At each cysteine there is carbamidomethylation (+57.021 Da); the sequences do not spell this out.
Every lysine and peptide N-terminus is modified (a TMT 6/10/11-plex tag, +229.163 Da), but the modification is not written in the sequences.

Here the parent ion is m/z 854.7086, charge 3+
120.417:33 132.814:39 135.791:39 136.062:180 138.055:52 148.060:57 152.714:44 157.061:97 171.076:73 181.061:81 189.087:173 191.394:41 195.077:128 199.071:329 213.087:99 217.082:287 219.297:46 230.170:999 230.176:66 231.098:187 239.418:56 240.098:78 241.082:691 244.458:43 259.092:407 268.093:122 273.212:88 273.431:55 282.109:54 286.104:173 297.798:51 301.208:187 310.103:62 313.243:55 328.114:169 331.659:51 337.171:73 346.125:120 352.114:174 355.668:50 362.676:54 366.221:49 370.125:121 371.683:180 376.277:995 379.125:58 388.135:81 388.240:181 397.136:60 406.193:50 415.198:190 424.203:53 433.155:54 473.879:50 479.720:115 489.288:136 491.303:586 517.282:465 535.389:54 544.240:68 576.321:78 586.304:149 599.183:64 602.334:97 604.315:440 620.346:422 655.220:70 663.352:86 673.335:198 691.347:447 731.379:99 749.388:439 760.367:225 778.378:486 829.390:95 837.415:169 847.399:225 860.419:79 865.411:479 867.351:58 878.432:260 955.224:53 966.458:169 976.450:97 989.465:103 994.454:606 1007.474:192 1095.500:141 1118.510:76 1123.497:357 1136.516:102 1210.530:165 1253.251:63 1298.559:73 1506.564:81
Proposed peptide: ASESSSSEESSEEEEEEDK - 0.99
Mods: only the fixed ones; Mass error: +0.4 ppm; Explained intensity: 77%; Bonds covered: 17 of 18; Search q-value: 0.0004; Protein: Nucleolar and coiled-body phosphoprotein 1 (Nolc1, P41777); Protein's organism: Rattus norvegicus; Measured neutral mass: 2561.104 Da; Residues the ladder does not order: S11-E12
Marked peaks:
y1	376.28
y2	491.30
y3	620.35
y4	749.39
y5	878.43
y6	1007.47
y7	1136.52
b1	301.21
b2	388.24
b3	517.28
b4	604.32
b5	691.35
b6	778.38
b7	865.41
b8	994.45
b9	1123.50
b10	1210.53
y3-H2O	602.33
y4-H2O	731.38
y5-H2O	860.42
y6-H2O	989.47
y7-H2O	1118.51
b4-H2O	586.30
b5-H2O	673.34
b6-H2O	760.37
b7-H2O	847.40
b8-H2O	976.45
a1	273.21
a3	489.29
a4	576.32
a5	663.35
a7	837.42
a8	966.46
a9	1095.50
SE-CO internal	189.09
SE-H2O internal	199.07
SE internal	217.08
EE-CO internal	231.10
EE-H2O internal	241.08
EE internal	259.09
SEE-H2O internal	328.11
SEE internal	346.13
EEE-H2O internal	370.13
EEE internal	388.14
SSEE internal	433.16
cleaved tag	230.17

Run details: The specimen is from Rattus norvegicus. The sample: material: whole brain. The digestion used trypsin. Instrument used: Orbitrap Fusion. Fragmentation used: HCD.